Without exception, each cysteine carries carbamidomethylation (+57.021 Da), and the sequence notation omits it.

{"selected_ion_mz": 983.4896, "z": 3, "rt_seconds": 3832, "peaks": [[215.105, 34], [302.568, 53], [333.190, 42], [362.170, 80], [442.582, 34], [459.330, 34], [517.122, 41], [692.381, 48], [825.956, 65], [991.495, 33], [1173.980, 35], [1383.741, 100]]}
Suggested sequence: VDFVDVEYSEDGPLPAEQASQNVAIKK
Probability correct: 60%
Neutral mass: 2947.447 Da
Assigned peaks:
| m/z | ion |
|---|---|
| 215.105 | b2 |
| 362.170 | b3 |
| 459.330 | y4 |
| 692.381 | y13++ |
| 825.956 | y16++ |
| 991.495 | y19++ |
| 1383.741 | y13 |

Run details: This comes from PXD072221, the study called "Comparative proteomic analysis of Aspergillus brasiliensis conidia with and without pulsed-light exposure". Organism: Aspergillus brasiliensis CBS 101740. Conditions of this sample: strain: CBS 101740; material: conidia; treatment: untreated control; dose: 0 J/cm2. The digest was prepared with trypsin. Source instrument: Q Exactive HF.